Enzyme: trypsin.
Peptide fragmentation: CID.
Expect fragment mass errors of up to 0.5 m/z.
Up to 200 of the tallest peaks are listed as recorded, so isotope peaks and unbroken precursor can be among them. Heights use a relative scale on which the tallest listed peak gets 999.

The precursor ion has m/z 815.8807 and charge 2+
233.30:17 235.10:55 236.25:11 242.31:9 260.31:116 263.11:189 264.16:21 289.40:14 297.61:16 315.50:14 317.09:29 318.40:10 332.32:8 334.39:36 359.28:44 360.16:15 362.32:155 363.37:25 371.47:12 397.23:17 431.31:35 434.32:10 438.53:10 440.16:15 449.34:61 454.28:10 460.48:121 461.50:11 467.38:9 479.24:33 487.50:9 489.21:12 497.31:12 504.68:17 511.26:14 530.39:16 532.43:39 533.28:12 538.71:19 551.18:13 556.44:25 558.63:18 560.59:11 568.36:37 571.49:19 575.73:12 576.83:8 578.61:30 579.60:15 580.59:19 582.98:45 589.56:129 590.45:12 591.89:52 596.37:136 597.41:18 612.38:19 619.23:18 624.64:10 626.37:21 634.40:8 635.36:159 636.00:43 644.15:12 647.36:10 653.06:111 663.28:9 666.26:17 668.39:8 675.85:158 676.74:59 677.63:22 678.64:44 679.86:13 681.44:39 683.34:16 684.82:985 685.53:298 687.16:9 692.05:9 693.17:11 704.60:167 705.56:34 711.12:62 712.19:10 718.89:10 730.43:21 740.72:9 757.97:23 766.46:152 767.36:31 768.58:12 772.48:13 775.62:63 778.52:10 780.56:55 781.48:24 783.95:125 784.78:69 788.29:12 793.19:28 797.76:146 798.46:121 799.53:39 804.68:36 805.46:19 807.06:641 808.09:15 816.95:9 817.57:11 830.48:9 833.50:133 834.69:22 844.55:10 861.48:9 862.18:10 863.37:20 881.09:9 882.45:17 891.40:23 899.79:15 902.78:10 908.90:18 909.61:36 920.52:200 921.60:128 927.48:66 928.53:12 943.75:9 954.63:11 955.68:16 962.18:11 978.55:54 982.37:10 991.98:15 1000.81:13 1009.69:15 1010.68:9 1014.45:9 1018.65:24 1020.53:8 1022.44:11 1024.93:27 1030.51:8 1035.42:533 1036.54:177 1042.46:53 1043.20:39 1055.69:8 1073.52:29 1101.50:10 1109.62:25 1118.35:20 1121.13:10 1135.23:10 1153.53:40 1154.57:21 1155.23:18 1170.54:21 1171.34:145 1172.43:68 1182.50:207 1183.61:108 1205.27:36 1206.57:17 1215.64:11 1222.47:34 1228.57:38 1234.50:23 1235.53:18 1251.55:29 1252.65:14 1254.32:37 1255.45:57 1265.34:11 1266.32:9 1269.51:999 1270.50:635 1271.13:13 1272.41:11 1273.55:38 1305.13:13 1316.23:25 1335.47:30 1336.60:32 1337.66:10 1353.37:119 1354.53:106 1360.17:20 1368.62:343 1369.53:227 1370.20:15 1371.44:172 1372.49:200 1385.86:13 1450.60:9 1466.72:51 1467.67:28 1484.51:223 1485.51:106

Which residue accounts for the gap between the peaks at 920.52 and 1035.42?
Delta = 114.90; match: aspartate (D) (residue mass 115.03).

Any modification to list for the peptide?
Yes. The peptide carries the following: oxidation on M5.

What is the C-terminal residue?
That is lysine (K).

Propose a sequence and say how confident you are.
VYVSM[Oxidation]DSEDETVLK - 99%

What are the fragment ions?
1269.51: y11
684.82: y12²⁺
807.06: parent-H2O²⁺
1270.50: y11 M+1
1035.42: y9
1368.62: y12
1369.53: y12 M+1
1484.51: b13
1182.50: y10
920.52: y8
263.11: b2
1036.54: y9 M+1
1371.44: b12
704.60: y6
635.36: y11²⁺
675.85: y12-H2O²⁺
362.32: b3
766.46: y13²⁺
1171.34: b10
596.37: b5
833.50: y7
589.56: y5
921.60: y8 M+1
460.48: y4
798.46: b7
1353.37: b12-H2O
260.31: y2
1183.61: y10 M+1
1354.53: b12-H2O M+1
1485.51: b13 M+1
1172.43: b10 M+1
927.48: b8
449.34: b4
235.10: a2
1042.46: b9
1466.72: b13-H2O
359.28: y3
1153.53: b10-H2O
799.53: b7 M+1
568.36: a5
431.31: b4-H2O
705.56: y6 M+1
1251.55: y11-H2O
1467.67: b13-H2O M+1
363.37: b3 M+1
834.69: y7 M+1
1154.57: b10-H2O M+1
597.41: b5 M+1
360.16: y3 M+1
1252.65: y11-H2O M+1
928.53: b8 M+1
590.45: y5 M+1
461.50: y4 M+1

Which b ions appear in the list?
b2, b3, b4, b5, b7, b8, b9, b10, b12 and b13.

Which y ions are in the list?
y2, y3, y4, y5, y6, y7, y8, y9, y10, y11, y12 and y13.

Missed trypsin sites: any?
Zero missed sites.

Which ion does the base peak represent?
Peak m/z 1269.51 -> y11: the last 11 residues (SMDSEDETVLK), charge 1+.